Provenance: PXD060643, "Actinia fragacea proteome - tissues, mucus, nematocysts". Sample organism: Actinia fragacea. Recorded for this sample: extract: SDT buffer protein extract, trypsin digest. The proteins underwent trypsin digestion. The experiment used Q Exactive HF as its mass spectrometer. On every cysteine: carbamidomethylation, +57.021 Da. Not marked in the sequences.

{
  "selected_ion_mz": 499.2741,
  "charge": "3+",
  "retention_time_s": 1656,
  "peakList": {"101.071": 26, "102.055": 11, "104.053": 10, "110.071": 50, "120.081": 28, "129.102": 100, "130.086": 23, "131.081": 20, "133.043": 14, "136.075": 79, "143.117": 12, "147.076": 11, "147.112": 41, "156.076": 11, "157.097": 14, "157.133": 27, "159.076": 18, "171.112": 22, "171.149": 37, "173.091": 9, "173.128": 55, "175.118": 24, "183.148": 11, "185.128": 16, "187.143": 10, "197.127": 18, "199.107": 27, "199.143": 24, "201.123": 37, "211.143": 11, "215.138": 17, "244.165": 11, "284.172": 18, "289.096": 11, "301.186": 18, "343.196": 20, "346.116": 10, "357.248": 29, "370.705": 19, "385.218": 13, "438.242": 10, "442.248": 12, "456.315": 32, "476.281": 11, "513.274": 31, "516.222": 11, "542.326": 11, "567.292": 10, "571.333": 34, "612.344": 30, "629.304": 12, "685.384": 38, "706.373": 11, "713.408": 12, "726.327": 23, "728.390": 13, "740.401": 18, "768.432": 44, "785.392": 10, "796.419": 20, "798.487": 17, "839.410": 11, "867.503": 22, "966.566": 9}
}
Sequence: IAGCQVVGVVGATHK
Est. probability: 99%
Lower-ranked matches: none
Calculated monoisotopic mass: 1494.7977 Da
Matched intensity: 37%
Bonds covered: 10 of 14
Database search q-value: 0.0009
Observed mass: 1494.800 Da
Order not shown by the fragments: I1-A2, G3-Q5, G11-A12
Fragment matches: {"Imm-Q": 101.071, "Imm-H": 110.071, "y1-H2O+": 129.102, "y1-NH3+": 130.086, "Imm-C(cam)": 133.043, "y1+": 147.112, "a2+": 157.133, "b2+": 185.128, "y2+": 284.172, "internal AGC": 289.096, "internal GCQ": 346.116, "y3+": 385.218, "y4-H2O+": 438.242, "y5+": 513.274, "y6+": 612.344, "b6+": 629.304, "y8+": 768.432, "b8+": 785.392, "y9+": 867.503, "y10+": 966.566}